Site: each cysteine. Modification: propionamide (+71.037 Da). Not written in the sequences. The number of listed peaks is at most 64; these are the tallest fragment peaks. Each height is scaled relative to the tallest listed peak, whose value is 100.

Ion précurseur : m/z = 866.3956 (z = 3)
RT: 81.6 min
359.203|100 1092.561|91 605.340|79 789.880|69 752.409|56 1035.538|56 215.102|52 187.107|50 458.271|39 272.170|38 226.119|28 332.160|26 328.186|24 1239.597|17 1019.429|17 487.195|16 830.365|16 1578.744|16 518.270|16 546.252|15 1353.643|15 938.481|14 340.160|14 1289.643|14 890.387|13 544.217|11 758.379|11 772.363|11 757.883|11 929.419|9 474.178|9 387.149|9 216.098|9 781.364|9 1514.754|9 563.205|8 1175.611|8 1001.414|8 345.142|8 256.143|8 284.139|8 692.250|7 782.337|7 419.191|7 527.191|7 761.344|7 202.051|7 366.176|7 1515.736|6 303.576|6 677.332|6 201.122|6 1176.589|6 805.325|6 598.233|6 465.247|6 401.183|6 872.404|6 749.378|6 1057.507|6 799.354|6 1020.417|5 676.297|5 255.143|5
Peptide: DVIW(diox)SQEEPQNM(ox)GPWFFVSPR, probability 90%
Mods: dioxidation on W4 and oxidation on M12
Chemical formula: C118H165N29O36S
Monoisotopic mass: 2596.1693 Da
Precursor error: -1.7 ppm
Bond coverage: 16 of 20
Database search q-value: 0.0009
Species: Bos taurus
Measured neutral mass: 2596.165 Da
Explained peaks:
a2	187.107
b2	215.102
int. SQ	216.098
int. PQ	226.119
y2-NH3	255.143
int. PW-CO	256.143
y2	272.170
int. PW	284.139
b3	328.186
int. IW(diox)	332.160
int. PQN	340.160
int. SQE	345.142
y3	359.203
int. QEE	387.149
int. IW(diox)S-H2O	401.183
int. IW(diox)S	419.191
y4	458.271
int. PQNM(ox)	487.195
y8^2	518.270
int. PQNM(ox)G	544.217
b4	546.252
int. W(diox)SQE	563.205
y5	605.340
y6	752.409
y13-CH4SO^2	757.883
y13-CH4SO^2 isotope	758.379
b6	761.344
y13-NH3^2	781.364
y13^2	789.880
b7	890.387
y7	938.481
b8-H2O	1001.414
b8	1019.429
y8	1035.538
y9	1092.561
y10	1239.597
y11-CH4SO	1289.643
y11	1353.643
y13-CH4SO	1514.754
y13	1578.744

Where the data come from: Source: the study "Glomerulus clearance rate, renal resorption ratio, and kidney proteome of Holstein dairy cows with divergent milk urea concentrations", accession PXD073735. Derived from Bos taurus. The sample: strain: German Holstein; material: kidney cortex and medulla; medium: total mixed ration, 15% crude protein. Protease for the digest: trypsin. The instrument was Q Exactive HF.